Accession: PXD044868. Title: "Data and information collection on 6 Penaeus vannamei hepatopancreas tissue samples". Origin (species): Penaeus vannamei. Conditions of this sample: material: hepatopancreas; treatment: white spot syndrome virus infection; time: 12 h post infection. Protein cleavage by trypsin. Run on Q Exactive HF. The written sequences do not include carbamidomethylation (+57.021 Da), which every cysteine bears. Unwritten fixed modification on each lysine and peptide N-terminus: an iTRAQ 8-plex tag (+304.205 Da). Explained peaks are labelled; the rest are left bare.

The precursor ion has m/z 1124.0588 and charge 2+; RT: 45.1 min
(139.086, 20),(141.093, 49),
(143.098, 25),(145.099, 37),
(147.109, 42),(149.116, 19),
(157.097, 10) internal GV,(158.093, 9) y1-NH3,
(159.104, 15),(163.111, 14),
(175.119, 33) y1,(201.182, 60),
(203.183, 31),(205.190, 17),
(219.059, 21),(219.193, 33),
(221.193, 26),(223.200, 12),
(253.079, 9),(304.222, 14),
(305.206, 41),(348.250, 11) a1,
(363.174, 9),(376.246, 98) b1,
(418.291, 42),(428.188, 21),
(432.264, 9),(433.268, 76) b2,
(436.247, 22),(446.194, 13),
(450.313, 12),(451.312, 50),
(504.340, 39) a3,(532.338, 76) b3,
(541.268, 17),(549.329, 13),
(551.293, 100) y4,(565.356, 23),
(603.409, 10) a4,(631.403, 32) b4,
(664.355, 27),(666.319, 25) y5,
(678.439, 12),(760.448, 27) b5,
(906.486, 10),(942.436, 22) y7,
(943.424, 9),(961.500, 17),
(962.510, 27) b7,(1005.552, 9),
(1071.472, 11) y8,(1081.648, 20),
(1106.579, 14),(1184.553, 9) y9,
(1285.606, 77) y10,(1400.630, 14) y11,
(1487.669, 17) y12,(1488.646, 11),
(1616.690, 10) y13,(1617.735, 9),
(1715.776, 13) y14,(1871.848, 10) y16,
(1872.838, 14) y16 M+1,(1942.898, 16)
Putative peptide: AGVVESN[Deamidated]TIEFEDFQTR
Match confidence: 0.99
Precursor error: +0.9 ppm
Matched intensity: 47%
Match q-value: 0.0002
Neutral mass: 2246.103 Da
Order not fixed by the main ion series: F11-E12, F14-T16